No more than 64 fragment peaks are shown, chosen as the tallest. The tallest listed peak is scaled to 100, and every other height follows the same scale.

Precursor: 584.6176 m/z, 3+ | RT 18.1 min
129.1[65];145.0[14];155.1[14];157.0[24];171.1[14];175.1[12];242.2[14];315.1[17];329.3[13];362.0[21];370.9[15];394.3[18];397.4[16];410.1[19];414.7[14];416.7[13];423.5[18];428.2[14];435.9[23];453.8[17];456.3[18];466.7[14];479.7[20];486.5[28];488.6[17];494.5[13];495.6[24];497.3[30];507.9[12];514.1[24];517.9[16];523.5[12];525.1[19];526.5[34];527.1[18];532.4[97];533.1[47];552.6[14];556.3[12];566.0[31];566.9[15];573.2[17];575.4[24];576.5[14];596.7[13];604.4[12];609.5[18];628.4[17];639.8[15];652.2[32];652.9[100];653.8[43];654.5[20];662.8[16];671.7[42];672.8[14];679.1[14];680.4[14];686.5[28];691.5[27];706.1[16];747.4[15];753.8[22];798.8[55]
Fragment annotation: 628.4 = y11²⁺ | 671.7 = y12²⁺ +S | 798.8 = y15²⁺ +GPV | 566.0 = y16³⁺ +V | 157.0 = b2 +GV | 497.3 = b6 | 680.4 = b14²⁺ | 129.1 = a2 or y1-H2O
Peptide call: GVGPVSHGSEVHTDVM(+15.99)K [0.85]; alternatively anything else [0.15]
PTMs: oxidation on M16
Monoisotopic mass: 1750.8308 Da
Mass error: +0.1 ppm
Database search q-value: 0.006
From protein: Sulfate adenylyltransferase subunit 2 (cysD, A9W4X2)
Position in protein: 106-122
Species: Methylorubrum extorquens
Neutral mass: 1750.831 Da

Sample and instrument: Species of origin: Methylorubrum extorquens PA1. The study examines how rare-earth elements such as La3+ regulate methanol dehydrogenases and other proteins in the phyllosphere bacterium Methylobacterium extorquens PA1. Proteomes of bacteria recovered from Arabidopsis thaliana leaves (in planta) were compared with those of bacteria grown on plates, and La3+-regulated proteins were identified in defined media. Recorded for this sample: strain: PA1; material: bacterial cells. Protease for the digest: trypsin. Fragmentation: HCD; instrument: Orbitrap Fusion. Fragment masses are of low resolution, good to about 0.5 m/z.